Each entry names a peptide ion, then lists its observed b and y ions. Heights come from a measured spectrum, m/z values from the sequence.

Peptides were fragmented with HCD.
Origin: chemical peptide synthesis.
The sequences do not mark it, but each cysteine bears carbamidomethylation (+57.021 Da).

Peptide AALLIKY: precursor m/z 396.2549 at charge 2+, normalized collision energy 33
143.08 34 b2
182.08 12 y1
256.17 24 b3
268.68 1 y4^2
310.18 100 y2
325.22 1 y5^2
369.25 4 b4
423.26 32 y3
536.34 23 y4
649.43 13 y5
720.47 4 y6

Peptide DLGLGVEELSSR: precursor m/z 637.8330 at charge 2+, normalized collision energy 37
175.12 13 y1
229.12 69 b2
262.15 6 y2
286.14 74 b3
349.18 13 y3
399.22 2 b4
456.25 4 b5
462.27 22 y4
591.31 25 y5
720.35 49 y6
819.42 17 y7
876.44 100 y8
989.53 9 y9
1046.55 30 y10

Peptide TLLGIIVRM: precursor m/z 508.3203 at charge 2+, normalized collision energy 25
150.06 3 y1
215.14 63 b2
306.16 3 y2
316.20 3 y5^2
328.22 11 b3
385.24 10 b4
401.25 11 y7^2
405.23 10 y3
433.79 3 b8^2
457.80 1 y8^2
498.33 5 b5
518.31 34 y4
631.40 14 y5
688.42 77 y6
801.50 100 y7

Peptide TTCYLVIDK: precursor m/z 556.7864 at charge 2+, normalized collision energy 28
147.11 11 y1
203.10 55 b2
262.14 27 y2
363.13 5 b3
375.22 31 y3
455.74 41 y7^2
474.29 25 y4
506.26 21 y8^2
526.20 2 b4
587.38 30 y5
639.28 3 b5
738.35 2 b6
750.44 48 y6
910.47 100 y7
1011.52 8 y8

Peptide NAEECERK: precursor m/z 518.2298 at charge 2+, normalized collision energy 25
147.11 11 y1
186.09 47 b2
303.21 24 y2
315.13 26 b3
361.17 2 y5^2
425.69 48 y6^2
432.26 6 y3
444.17 8 b4
445.18 7 b7^2
461.21 61 y7^2
592.29 26 y4
721.33 62 y5
733.25 9 b6
850.37 100 y6
889.35 11 b7
921.41 7 y7

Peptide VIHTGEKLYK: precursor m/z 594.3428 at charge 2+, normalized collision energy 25
147.11 7 y1
213.16 6 b2
310.18 5 y2
350.22 19 b3
423.26 2 y3
451.27 6 b4
488.27 100 y8^2
521.29 4 b9^2
544.81 11 y9^2
551.36 2 y4
637.33 3 b6
680.40 2 y5
737.42 10 y6
765.43 2 b7
838.47 23 y7
878.51 4 b8
975.53 16 y8
1041.57 8 b9

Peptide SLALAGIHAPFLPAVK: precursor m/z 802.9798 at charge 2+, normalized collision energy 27
147.11 36 y1
201.12 20 b2
246.18 27 y2
272.16 50 b3
317.22 6 y3
385.24 16 b4
414.27 100 y4
456.28 6 b5
490.29 6 y9^2
513.30 18 b6
527.36 9 y5
575.34 10 y11^2
596.35 6 b12^2
610.86 15 y12^2
626.39 9 b7
644.87 10 b13^2
667.40 18 y13^2
680.39 23 b14^2
702.92 27 y14^2
763.45 28 b8
771.48 54 y7
834.48 53 b9
842.51 38 y8
979.57 73 y9
1078.60 18 b11
1092.66 12 y10
1149.68 44 y11
1191.69 71 b12
1220.71 29 y12
1359.78 11 b14
1458.85 13 b15

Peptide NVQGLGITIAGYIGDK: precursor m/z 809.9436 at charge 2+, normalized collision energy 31
147.11 8 y1
214.12 34 b2
319.16 32 y3
342.18 25 b3
399.20 26 b4
432.25 30 y4
569.30 8 b6
595.31 19 y5
652.33 52 y6
723.37 48 y7
836.45 28 y8
937.50 91 y9
1050.58 20 y10
1107.60 100 y11
1220.69 14 y12
1277.71 54 y13
1405.77 10 y14

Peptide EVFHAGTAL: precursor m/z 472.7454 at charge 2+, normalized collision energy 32
132.10 100 y1
203.14 25 y2
513.25 10 b4
584.28 16 b5
641.30 7 b6
716.37 10 y7
742.35 15 b7
813.39 9 b8

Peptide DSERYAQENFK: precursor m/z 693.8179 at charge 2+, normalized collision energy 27
147.11 32 y1
294.18 32 y2
408.22 22 y3
425.69 3 b7^2
488.21 9 b4
490.21 5 b8^2
528.27 17 y8^2
537.27 12 y4
547.23 9 b9^2
592.79 3 y9^2
620.77 19 b10^2
636.30 100 y10^2
651.27 6 b5
665.33 8 y5
722.31 19 b6
736.36 9 y6
850.37 30 b7
899.43 13 y7
979.41 46 b8
1093.45 63 b9
1240.52 37 b10

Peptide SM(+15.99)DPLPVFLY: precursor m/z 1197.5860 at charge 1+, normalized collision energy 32
182.08 3 y1
235.07 17 b2
295.17 8 y2
350.10 60 b3
442.23 22 y3
447.15 43 b4
560.24 48 b5
638.35 100 y5
657.29 10 b6
756.36 39 b7
848.49 5 y7
903.43 21 b8
1016.51 9 b9